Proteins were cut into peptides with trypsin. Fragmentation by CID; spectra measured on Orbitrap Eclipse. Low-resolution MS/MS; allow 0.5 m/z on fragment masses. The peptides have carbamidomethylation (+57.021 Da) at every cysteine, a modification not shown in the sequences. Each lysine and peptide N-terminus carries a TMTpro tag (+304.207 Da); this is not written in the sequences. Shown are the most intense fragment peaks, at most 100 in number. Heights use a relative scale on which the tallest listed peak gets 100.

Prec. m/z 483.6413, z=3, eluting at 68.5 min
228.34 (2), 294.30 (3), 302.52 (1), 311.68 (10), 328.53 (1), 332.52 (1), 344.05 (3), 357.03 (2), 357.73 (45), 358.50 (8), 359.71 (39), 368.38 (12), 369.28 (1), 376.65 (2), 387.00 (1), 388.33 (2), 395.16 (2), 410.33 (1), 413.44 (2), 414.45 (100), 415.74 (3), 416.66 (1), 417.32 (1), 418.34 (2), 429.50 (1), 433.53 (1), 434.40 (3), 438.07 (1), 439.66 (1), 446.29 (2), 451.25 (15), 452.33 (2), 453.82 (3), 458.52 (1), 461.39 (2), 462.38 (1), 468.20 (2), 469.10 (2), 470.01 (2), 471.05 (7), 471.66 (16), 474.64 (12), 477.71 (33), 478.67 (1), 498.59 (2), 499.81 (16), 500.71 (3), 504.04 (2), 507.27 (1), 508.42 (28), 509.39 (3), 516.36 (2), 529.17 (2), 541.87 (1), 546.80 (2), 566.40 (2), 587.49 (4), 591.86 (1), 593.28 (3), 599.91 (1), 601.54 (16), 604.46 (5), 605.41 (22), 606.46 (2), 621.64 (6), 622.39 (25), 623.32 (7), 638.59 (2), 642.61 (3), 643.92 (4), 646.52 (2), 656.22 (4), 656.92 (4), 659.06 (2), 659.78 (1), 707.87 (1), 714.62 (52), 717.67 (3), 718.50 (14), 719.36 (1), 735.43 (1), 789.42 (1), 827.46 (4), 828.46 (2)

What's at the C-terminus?
Lysine [K].

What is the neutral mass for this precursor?
By the relation M = (m/z − 1.00728) × 3, M is 1447.902 Da.

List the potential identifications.
APAGILNGK
Conf.: 0.99

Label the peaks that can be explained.
311.68 is y3²⁺, 357.73 is b5²⁺, 368.38 is y4²⁺, 414.45 is b6²⁺, 451.25 is y1, 452.33 is y1 13C, 471.66 is b7²⁺, 477.71 is precursor-H2O³⁺, 499.81 is b8²⁺, 508.42 is y2, 509.39 is y2 13C, 601.54 is b4, 604.46 is y3-H2O, 605.41 is y3-NH3, 606.46 is y3-NH3 13C, 622.39 is y3, 623.32 is y3 13C, 714.62 is b5, 718.50 is y4-NH3, 719.36 is y4-NH3 13C, 827.46 is b6, 828.46 is b6 13C

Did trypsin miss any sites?
The peptide contains none.

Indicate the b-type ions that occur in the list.
b4, b5, b6, b7 and b8.